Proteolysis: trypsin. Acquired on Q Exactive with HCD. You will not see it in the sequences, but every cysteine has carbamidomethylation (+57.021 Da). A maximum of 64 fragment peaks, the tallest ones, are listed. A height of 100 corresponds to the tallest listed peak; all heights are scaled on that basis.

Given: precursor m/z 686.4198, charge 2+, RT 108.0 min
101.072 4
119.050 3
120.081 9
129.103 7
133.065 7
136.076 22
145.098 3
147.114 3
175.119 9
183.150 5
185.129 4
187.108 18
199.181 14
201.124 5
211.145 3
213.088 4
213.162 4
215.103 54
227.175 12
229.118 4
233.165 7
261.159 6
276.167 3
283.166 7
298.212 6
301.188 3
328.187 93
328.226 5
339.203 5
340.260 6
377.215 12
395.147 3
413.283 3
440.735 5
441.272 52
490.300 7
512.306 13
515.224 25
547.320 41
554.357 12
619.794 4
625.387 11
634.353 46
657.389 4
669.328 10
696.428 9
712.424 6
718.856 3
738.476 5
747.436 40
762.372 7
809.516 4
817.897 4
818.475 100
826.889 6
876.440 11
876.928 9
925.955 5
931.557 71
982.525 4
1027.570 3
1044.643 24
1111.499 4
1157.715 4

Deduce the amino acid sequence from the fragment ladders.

The 2+ precursor ion, m/z 686.4198, has neutral mass 1370.825 Da.

y series, read from the C-terminus, beginning at water plus a proton (19.018):
y1 175.119: +156.101 = R
y2 276.167: +101.048 = T
y3 377.215: +101.048 = T
y4 490.300: +113.085 = L/I
y5 547.320: +57.020 = G
y6 634.353: +87.033 = S
y7 747.436: +113.083 = L/I
y8 818.475: +71.039 = A
y9 931.557: +113.082 = L/I
y10 1044.643: +113.086 = L/I
Beyond the last y ion, up to the whole peptide (MH+): 327.19 = an open gap

Stepping through the b ions from the N-terminus, beginning from a proton (1.007):
b2 215.103: +214.096 = tentatively D + V, order unknown
b3 328.187: +113.084 = L/I
b4 441.272: +113.085 = L/I
b5 554.357: +113.085 = L/I
b6 625.387: +71.030 = A
b7 738.476: +113.089 = L/I

What the steps support is <gap 214.096>LLLALSGLTTR; they leave the rest open. L is written for L/I.

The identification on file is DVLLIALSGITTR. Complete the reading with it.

The gap of 214.096 is DV, calculated 214.095.
Calculated mass 1370.813 Da; observed 1370.825 Da.

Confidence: 90%
Peak labels: 175.119 is y1, 276.167 is y2, 377.215 is y3, 490.300 is y4, 547.320 is y5, 634.353 is y6, 747.436 is y7, 818.475 is y8, 931.557 is y9, 1044.643 is y10, 215.103 is b2, 328.187 is b3, 441.272 is b4, 554.357 is b5, 625.387 is b6, 738.476 is b7, 187.108 is a2, 185.129 is internal-IA, 199.181 is internal-LL-CO, 201.124 is internal-LS, 213.162 is internal-VL, 227.175 is internal-LL, 298.212 is internal-LIA, 340.260 is internal-LLI